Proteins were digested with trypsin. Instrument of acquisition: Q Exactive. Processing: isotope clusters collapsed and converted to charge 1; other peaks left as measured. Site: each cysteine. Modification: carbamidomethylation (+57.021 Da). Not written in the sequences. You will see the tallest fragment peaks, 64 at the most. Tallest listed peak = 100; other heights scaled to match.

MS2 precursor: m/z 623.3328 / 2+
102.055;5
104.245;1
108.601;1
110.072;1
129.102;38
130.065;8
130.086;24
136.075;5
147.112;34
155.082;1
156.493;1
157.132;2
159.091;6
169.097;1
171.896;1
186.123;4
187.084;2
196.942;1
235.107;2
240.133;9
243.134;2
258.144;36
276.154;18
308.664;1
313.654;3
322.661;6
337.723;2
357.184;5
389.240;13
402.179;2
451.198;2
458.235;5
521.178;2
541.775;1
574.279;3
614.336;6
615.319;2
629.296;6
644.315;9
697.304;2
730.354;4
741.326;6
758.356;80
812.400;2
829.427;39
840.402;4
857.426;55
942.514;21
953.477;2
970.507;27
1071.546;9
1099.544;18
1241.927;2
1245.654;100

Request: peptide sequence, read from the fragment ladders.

Neutral precursor mass: 1244.651 Da, from m/z 623.3328 at charge 2+.

y series, read from the C-terminus, starting from water plus a proton (19.018):
y1 147.112: +128.094 = K
y2 276.154: +129.042 = E
y3 389.240: +113.086 = L/I
Delta mass, final y ion to intact peptide (MH+): 856.42 = a gap (residues unknown)

b ions in order from the N-terminus, measured from a proton (1.007):
b ion 357.184: +356.177 = a gap (residues unknown)
b ion 458.235: +101.051 = T
b ion 644.315: +186.080 = W
b ion 758.356: +114.041 = N
b ion 857.426: +99.070 = V
b ion 970.507: +113.081 = L/I
b ion 1099.544: +129.037 = E
Beyond the last b ion, up to the whole peptide (MH+, less water): 128.10 = K

Putting the steps together: {356.177}TWNVLEK. This is not a full sequence. L = Leu or Ile.

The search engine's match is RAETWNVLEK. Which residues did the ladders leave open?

356.177: RAE, 356.181 by calculation
Its calculated mass is 1244.651 Da, and the precursor gives 1244.651.

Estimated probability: 0.99
Fragment ions: imm. E = 102.055 | y1-H2O = 129.102 | y1-NH3 = 130.086 | y1 = 147.112 | imm. W = 159.091 | int LE = 243.134 | y2-H2O = 258.144 | y2 = 276.154 | b5-H2O 2+ = 313.654 | b5 2+ = 322.661 | b3 = 357.184 | y3 = 389.240 | int TWN = 402.179 | b4 = 458.235 | b5 = 644.315 | b6-NH3 = 741.326 | b6 = 758.356 | a7 = 829.427 | b7-NH3 = 840.402 | b7 = 857.426 | a8 = 942.514 | b8-NH3 = 953.477 | b8 = 970.507 | y9-H2O = 1071.546 | b9 = 1099.544 | prec = 1245.654